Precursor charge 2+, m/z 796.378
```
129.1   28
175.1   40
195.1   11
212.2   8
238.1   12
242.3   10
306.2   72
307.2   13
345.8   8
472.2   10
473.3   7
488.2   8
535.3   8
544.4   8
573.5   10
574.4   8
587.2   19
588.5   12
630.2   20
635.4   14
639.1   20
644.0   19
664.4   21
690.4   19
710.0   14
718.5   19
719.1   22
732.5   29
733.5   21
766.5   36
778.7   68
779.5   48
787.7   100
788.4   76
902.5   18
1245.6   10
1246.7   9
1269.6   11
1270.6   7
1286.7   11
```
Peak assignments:
mz,ion
175.1,y1 +R
306.2,y2 +M
690.4,y5 +RLD
639.1,y10^2
472.2,b4
587.2,b5 +D
902.5,b8 +EAD
1286.7,b11 +RLD
644.0,b11^2
1269.6,b11-NH3
787.7,p-H2O^2
1270.6,b11-NH3+i
Candidate sequences:
1. LSDRDEADRLDMR, probability 99%
Calculated mass: 1590.7420 Da | Explained intensity: 38% | Observed mass: 1590.741 Da | Stretches of unproven order: L1-D3, E6-D8, R9-D11

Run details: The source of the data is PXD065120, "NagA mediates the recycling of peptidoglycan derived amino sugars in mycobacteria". The sample originates from Mycolicibacterium smegmatis. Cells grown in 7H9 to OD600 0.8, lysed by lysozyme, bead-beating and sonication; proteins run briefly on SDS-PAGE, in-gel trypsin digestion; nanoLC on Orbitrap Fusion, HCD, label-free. Experimental condition: material: whole cells; medium: Middlebrook 7H9; time: mid-exponential phase (OD600 0.8); genotype: wild type. Digestion: trypsin. What were the spectra measured on? Orbitrap Fusion. Fragment masses are of low resolution, good to about 0.5 m/z.